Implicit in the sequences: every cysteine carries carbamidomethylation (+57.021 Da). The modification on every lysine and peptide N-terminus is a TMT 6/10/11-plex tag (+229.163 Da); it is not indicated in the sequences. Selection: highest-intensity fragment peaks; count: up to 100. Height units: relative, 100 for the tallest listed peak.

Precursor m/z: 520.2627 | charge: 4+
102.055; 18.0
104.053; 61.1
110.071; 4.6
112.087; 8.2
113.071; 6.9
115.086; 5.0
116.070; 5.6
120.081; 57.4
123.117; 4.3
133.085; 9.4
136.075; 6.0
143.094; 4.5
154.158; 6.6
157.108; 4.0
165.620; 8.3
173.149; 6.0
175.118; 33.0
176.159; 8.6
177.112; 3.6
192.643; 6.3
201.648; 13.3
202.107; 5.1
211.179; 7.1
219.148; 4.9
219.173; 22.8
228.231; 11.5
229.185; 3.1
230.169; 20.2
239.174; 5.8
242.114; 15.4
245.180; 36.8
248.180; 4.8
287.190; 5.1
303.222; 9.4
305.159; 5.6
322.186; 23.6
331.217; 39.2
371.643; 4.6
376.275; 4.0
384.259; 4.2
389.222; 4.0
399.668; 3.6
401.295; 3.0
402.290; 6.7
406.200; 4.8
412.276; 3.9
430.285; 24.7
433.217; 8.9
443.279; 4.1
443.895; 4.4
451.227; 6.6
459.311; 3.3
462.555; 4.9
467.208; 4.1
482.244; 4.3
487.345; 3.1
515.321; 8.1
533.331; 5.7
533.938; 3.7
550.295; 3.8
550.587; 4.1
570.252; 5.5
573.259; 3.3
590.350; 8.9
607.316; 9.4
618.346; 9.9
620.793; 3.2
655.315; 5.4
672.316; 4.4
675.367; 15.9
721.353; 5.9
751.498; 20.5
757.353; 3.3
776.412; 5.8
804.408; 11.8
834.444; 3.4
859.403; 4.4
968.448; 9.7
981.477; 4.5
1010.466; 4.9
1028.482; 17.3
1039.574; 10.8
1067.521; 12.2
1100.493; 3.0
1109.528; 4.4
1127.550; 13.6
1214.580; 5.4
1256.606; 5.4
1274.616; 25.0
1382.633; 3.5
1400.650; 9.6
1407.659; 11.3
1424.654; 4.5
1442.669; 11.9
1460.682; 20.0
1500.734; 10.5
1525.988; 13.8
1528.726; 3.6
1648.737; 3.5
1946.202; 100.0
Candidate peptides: none found
Measured neutral mass: 2077.022 Da

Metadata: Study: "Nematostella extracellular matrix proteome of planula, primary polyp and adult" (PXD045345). The sample is from Nematostella vectensis. Recorded for this sample: material: decellularized mesoglea (extracellular matrix). Cleavage enzyme: trypsin. Measured on Q Exactive.